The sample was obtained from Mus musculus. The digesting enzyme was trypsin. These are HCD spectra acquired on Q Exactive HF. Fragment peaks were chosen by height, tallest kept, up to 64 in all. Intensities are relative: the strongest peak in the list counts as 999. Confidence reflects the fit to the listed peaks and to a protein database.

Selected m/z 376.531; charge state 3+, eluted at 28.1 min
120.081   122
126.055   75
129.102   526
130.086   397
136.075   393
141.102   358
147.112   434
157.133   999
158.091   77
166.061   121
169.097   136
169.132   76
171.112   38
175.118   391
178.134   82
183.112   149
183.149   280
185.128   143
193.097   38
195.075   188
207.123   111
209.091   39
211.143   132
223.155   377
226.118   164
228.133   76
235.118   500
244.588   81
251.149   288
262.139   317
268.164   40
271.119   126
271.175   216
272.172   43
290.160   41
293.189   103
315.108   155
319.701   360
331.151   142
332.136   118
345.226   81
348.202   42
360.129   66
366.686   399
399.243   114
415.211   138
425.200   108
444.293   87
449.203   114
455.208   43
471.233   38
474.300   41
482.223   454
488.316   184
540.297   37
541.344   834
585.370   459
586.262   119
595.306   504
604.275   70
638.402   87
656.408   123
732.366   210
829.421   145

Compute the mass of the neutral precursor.
M = (m/z − 1.00728) × 3 = 1126.571 Da.

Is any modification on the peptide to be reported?
No.

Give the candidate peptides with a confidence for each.
ALNPHIGYDK, high

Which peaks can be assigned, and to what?
147.11 y1
262.14 y2
425.20 y3
482.22 y4
595.31 y5
732.37 y6
366.69 y6++
829.42 y7
415.21 y7++
185.13 b2
129.10 y1-H2O
130.09 y1-NH3
157.13 a2
271.18 a3
348.20 int PHI
449.20 int IGYD
471.23 int HIGY
136.08 immonium Y

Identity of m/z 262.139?
m/z 262.139 is due to y2, that is, the last 2 residues (DK), charge 1+.

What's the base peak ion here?
The signal at m/z 157.133 corresponds to a2, namely the first 2 residues (AL), charge 1+, minus CO.

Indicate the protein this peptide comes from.
Fumarate hydratase, mitochondrial (Fh, P97807), residues 455 to 464; it is shared, with other genes numbering 1.